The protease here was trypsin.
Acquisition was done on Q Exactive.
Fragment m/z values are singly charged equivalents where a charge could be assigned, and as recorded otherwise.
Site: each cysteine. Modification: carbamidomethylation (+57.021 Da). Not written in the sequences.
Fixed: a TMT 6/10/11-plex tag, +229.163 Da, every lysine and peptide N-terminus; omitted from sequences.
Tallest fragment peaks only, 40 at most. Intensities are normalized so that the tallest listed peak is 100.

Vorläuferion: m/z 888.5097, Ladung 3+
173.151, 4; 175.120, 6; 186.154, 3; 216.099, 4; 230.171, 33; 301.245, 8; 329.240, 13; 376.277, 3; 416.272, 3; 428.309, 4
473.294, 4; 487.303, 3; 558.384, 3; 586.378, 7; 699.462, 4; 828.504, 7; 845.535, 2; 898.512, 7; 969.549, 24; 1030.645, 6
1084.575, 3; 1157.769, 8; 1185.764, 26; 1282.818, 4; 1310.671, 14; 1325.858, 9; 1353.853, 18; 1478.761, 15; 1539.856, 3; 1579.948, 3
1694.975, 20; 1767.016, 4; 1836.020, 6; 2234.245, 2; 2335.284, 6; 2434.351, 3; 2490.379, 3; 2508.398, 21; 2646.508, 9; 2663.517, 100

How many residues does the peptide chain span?
Its length is 22 residues.

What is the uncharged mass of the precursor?
From (m/z − 1.00728) × 3 we get 2662.507 Da.

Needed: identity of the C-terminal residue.
Arginine, R.

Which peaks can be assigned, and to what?
y1+ 175.120, y5+ 487.303, y9+ 898.512, y10+ 969.549, y11+ 1084.575, y13+ 1310.671, y15+ 1478.761, y16+ 1836.020, y21+ 2335.284, b1+ 329.240, b2+ 416.272, b3+ 473.294, b4+ 586.378, b5+ 699.462, b6+ 828.504, b7+ 1185.764, b8+ 1282.818, b9+ 1353.853, b11+ 1579.948, b12+ 1694.975, b18+ 2234.245, a1+ 301.245, a4+ 558.384, a7+ 1157.769, a9+ 1325.858, p+ 2663.517, tag ion 230.171

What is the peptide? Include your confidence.
VSGIIEKPAPEDAPSNLGVVGR, 0.99

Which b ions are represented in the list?
b1, b2, b3, b4, b5, b6, b7, b8, b9, b11, b12 and b18.

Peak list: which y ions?
y1, y5, y9, y10, y11, y13, y15, y16 and y21.